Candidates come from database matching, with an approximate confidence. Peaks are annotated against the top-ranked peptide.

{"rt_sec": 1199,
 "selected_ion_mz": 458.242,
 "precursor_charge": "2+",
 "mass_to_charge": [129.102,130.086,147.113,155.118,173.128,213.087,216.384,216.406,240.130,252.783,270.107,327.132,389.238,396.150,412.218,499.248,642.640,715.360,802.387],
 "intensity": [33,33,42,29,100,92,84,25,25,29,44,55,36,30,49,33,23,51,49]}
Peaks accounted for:
147.11: y1 +K
389.24: y3 +IE
715.36: y7
802.39: y8 +S
412.22: b5
129.10: y1-H2O
130.09: y1-NH3
240.13: b3-H2O
173.13: a2
213.09: int(PD)
270.11: int(GPD)
Assignment: LSGGPDIEK
Certainty: 99%
Modified residues: none
Formula: C39H66N10O15
Cleavages seen: 5 of 8
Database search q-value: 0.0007
Observed mass: 914.469 Da

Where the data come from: Source species: Methanocaldococcus jannaschii. The sample: material: purified recombinant glutamine amidotransferase, in-gel tryptic peptides; genotype: D110N substitution. Protease: trypsin. Spectrometer: Q Exactive HF.